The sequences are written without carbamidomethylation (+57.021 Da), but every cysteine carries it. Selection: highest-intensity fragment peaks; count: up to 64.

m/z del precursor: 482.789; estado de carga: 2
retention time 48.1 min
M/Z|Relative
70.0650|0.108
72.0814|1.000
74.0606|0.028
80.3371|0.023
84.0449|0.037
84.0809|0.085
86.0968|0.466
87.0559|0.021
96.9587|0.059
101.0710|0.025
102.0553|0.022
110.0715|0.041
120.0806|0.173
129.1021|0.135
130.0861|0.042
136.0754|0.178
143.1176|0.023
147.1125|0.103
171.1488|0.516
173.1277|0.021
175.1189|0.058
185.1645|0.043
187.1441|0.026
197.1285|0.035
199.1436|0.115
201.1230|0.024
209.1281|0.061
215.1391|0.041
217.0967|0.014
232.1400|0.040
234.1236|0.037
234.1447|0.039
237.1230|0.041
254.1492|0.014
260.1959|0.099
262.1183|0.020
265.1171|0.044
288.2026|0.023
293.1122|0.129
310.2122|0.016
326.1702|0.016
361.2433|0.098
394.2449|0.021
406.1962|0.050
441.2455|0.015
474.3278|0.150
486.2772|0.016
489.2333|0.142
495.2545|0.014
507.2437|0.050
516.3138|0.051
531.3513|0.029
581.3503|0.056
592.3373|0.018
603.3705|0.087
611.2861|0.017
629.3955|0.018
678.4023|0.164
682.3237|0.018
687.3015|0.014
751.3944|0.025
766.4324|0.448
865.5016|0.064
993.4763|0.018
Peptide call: VVYELTLK, 99%
Calculated mass: 963.5641 Da; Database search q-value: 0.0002
Labelled peaks: 147.1125 y1; 260.1959 y2; 361.2433 y3; 474.3278 y4; 603.3705 y5; 766.4324 y6; 865.5016 y7; 199.1436 b2; 129.1021 y1-H2O; 130.0861 y1-NH3; 171.1488 a2; 187.1441 LT-CO internal; 197.1285 LT-H2O internal; 215.1391 LT internal; 265.1171 YE-CO internal; 293.1122 YE internal; 406.1962 YEL internal; 507.2437 YELT internal; 72.0814 imm(V); 74.0606 imm(T); 84.0449 imm(E-H2O); 84.0809 imm(K-NH3); 86.0968 imm(L/I); 102.0553 imm(E); 136.0754 imm(Y)

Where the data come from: Species sampled: Schistosoma mansoni. The sample: material: esophageal fragment of adult worm; time: adult, 45 days after mouse infection. enzyme=trypsin. The mass spectrometer used for acquisition was Q Exactive HF.